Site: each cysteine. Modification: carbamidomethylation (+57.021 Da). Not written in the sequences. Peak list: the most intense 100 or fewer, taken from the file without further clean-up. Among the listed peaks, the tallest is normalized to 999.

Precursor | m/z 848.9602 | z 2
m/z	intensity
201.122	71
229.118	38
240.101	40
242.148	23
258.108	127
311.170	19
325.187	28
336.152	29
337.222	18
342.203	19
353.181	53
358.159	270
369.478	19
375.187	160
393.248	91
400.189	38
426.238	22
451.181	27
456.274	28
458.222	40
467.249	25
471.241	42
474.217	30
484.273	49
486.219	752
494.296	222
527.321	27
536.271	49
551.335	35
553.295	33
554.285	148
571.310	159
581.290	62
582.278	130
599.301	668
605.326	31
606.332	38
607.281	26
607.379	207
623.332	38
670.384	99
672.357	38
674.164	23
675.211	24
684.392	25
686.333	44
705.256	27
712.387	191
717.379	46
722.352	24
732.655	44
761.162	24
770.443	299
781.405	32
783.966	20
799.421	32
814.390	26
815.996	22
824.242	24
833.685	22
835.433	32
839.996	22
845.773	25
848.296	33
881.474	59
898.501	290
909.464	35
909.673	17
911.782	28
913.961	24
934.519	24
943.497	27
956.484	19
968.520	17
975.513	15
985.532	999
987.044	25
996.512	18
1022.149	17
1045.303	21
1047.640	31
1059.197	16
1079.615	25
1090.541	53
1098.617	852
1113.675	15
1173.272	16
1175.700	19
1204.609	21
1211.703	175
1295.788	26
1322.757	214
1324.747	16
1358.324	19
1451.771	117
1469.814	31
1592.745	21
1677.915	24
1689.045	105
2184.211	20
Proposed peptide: DLEQILSQYITFVK
Match confidence: almost certain, 99%
Also possible: nothing close
Share of listed intensity explained: 72%
Cleavages seen: 10 of 13
Taxon: Mus musculus
Annotated peaks: 985.532 = y_8 | 1098.617 = y_9 | 486.219 = b_4 | 599.301 = b_5 | 770.443 = y_6 | 898.501 = y_7 | 358.159 = b_3 | 494.296 = y_4 | 607.379 = y_5 | 712.387 = b_6 | 1211.703 = y_10 | 571.310 = a_5 | 582.278 = b_5-NH3 | 258.108 = internal EQ | 1451.771 = y_12-NH3 | 670.384 = y_11^2+ | 393.248 = y_3 | 201.122 = a_2 | 581.290 = b_5-H2O | 881.474 = y_7-NH3 | 1090.541 = b_9 | 484.273 = internal LEQI | 458.222 = a_4 | 229.118 = b_2 | 909.464 = b_8-H2O | 781.405 = b_7-H2O | 799.421 = b_7 | 684.392 = a_6 | 242.148 = internal QI

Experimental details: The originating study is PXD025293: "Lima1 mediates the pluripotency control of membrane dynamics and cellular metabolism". Sample source (organism): Mus musculus. The sample: treatment: proximity-dependent biotinylation of Lima1 interactors; extract: anti-biotin antibody enrichment of biotinylated peptides. The protease here was trypsin. Instrument for these spectra: timsTOF Pro. Peaks come from MaxQuant's processed lists, in which most multiply charged fragments are given as 1+.